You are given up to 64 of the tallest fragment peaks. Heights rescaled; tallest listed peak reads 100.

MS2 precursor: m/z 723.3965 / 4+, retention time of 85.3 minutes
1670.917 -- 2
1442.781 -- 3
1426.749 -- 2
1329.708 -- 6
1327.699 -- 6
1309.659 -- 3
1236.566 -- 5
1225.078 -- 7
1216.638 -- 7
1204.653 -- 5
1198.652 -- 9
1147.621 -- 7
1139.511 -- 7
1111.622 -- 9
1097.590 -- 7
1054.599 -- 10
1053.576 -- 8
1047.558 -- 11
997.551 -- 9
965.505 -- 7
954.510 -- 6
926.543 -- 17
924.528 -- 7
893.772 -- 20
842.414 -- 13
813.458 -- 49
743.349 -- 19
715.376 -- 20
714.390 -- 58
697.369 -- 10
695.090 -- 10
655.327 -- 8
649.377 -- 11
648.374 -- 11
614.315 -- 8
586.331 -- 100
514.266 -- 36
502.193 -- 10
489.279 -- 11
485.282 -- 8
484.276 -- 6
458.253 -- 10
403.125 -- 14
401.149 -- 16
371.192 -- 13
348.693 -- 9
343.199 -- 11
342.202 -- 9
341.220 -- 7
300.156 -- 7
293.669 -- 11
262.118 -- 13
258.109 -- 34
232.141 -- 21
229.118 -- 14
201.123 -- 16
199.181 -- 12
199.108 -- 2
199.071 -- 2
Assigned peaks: 258.109: b3 | 371.192: b4 | 343.199: a4 | 1047.558: y18++ | 1053.576: y9 | 924.528: y8 | 1147.621: y20++ | 1216.638: y10 | 1329.708: y11 | 484.276: b5 | 1442.781: y12
Peptide call: AADLLLTVTADHNLLLYEAHSLQLQK (confidence 90%)
Calculated monoisotopic mass: 2889.5600 Da
Cleavages seen: 10 of 25
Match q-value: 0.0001
From protein: Transducin beta-like protein 3 (Tbl3, Q8C4J7)
Location: 303-328
Organism: Mus musculus
Precursor neutral mass: 2889.557 Da
Stretches of unproven order: A1-D3, T7-V8, T9-L14, A19-K26

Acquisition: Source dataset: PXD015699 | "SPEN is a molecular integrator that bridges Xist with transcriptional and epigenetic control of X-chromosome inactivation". Sample organism: Mus musculus. Sample conditions: material: nuclear extract; extract: GFP-trap immunoprecipitate. Enzyme: trypsin. These are HCD spectra acquired on Q Exactive HF-X.